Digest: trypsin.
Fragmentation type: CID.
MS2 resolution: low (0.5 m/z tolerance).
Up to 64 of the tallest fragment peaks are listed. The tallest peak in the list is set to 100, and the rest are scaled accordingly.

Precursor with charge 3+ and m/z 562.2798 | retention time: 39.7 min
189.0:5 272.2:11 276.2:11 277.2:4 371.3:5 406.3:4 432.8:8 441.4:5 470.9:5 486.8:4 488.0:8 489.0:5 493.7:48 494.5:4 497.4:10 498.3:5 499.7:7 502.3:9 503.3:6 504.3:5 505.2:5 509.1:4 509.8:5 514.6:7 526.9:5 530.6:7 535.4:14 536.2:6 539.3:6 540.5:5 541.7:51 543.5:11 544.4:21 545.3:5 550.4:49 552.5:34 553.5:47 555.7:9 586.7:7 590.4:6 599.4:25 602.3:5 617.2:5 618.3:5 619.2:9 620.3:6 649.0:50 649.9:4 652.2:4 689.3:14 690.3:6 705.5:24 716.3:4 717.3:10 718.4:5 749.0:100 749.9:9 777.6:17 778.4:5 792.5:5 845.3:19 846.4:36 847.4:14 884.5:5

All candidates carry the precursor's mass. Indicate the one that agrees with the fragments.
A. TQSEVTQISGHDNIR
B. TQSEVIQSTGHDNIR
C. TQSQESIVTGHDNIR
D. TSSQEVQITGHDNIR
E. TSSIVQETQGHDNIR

Which one? E, TSSIVQETQGHDNIR. How many b and y ions does each candidate match? 3 for A, 5 for B, 2 for C, 7 for D and 11 for E.

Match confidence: 0.99
What each peak is:
ion	m/z
b2	189.0
b3	276.2
b9++ or b5	488.0
y9++	535.4
y10++	599.4
y11++	649.0
y12++	705.5
y13++	749.0
y14++	792.5
b8	846.4
b8 M+1	847.4